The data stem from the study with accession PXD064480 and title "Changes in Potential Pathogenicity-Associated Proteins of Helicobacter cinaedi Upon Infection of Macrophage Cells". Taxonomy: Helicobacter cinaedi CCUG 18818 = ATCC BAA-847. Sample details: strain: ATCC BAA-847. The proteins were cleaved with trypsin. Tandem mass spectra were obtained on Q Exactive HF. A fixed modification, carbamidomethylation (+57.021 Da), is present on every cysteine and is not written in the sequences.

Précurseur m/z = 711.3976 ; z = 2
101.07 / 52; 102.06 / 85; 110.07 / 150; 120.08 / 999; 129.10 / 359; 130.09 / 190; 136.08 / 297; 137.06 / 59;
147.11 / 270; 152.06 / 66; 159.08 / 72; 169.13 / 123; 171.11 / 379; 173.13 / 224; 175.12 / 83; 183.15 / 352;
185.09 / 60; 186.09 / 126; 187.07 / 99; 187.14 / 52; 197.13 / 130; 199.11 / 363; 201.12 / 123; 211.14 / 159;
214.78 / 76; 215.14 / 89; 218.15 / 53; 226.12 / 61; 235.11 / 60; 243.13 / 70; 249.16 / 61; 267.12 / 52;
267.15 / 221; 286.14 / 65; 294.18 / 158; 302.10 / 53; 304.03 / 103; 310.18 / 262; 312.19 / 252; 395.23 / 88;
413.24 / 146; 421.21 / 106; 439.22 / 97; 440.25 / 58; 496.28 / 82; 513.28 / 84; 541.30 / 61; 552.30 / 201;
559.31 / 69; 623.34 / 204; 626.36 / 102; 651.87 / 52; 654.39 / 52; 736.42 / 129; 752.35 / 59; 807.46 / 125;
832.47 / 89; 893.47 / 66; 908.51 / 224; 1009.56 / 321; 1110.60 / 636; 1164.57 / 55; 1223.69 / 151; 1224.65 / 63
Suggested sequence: TPITTTALALEYK (prob. 99%)
Monoisotopic mass: 1420.7813 Da; Mass error: -0.5 ppm; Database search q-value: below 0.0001; Source protein: Dihydroorotase (pyrC_2, A0AAI8QGB6); Position in protein: 43-55; Observed mass: 1420.781 Da; Order not fixed by the main ion series: T1-P2
Explained peaks:
| m/z | ion |
|---|---|
| 102.06 | E immonium |
| 129.10 | y1-H2O |
| 130.09 | y1-NH3 |
| 136.08 | Y immonium |
| 147.11 | y1 |
| 171.11 | a2 |
| 183.15 | int PI-CO |
| 187.14 | int IT-CO |
| 197.13 | int IT-H2O |
| 199.11 | b2 |
| 211.14 | int PI |
| 215.14 | int IT |
| 243.13 | int LE |
| 294.18 | b3-H2O |
| 310.18 | y2 |
| 312.19 | b3 |
| 395.23 | b4-H2O |
| 413.24 | b4 |
| 421.21 | y3-H2O |
| 439.22 | y3 |
| 496.28 | b5-H2O |
| 552.30 | y4 |
| 623.34 | y5 |
| 651.87 | y12-H2O++ |
| 736.42 | y6 |
| 807.46 | y7 |
| 908.51 | y8 |
| 1009.56 | y9 |
| 1110.60 | y10 |
| 1223.69 | y11 |